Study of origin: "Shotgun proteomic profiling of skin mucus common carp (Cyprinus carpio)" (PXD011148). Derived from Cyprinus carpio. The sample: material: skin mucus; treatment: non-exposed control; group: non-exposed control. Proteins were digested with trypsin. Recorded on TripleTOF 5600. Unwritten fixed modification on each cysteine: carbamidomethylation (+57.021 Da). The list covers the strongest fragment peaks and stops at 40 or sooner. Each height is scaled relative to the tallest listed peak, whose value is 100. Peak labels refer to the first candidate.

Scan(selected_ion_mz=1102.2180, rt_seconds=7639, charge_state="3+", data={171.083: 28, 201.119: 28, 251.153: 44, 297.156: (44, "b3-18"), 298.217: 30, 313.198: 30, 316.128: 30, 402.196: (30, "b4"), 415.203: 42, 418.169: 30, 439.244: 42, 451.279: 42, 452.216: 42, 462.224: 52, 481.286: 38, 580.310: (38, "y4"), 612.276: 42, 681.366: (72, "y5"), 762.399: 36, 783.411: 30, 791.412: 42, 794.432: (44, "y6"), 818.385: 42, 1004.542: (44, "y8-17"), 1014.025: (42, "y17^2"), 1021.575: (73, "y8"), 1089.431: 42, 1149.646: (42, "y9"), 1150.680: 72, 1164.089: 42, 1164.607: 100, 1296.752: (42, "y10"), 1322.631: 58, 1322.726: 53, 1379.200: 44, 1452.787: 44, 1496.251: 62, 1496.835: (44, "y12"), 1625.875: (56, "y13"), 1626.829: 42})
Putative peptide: NSLSFIETSALDSTNVEEAFKNILTEIYR, high
Chemical formula: C146H230N36O51
Calculated monoisotopic mass: 3303.6511 Da
Explained intensity: 32%
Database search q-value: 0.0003
Order not fixed by the main ion series: N1-S4, F5-D12, S13-V16, E18-A19, N22-I23, E26-R29